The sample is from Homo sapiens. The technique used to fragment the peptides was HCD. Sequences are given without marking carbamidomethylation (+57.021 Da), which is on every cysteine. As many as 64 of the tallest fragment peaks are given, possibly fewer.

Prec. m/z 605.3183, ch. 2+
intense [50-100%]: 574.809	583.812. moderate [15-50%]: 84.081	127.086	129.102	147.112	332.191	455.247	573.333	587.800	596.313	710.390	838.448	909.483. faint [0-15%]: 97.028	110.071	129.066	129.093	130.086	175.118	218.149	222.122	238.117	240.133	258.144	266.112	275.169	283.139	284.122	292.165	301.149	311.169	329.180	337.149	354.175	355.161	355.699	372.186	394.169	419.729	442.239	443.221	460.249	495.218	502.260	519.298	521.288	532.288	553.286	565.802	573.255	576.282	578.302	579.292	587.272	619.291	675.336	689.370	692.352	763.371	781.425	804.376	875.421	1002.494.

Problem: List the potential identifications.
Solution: [+43.0058]-EKAGAHLQGGAK
P(correct): 0.99

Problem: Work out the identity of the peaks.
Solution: 84.081 imm(K-NH3), 110.071 imm(H), 129.066 internal AG, 129.102 y1-H2O, 130.086 y1-NH3, 147.112 y1, 218.149 y2, 258.144 y3-NH3, 275.169 y3, 283.139 b2-H2O, 284.122 b2-NH3, 301.149 b2, 332.191 y4, 354.175 b3-H2O, 355.161 b3-NH3, 355.699 y7^2+, 372.186 b3, 419.729 y9^2+, 443.221 y5-NH3, 455.247 y10^2+, 460.249 y5, 519.298 y11^2+, 573.333 y6, 596.313 p-H2O^2+, 619.291 b6-H2O, 710.390 y7, 781.425 y8, 838.448 y9, 909.483 y10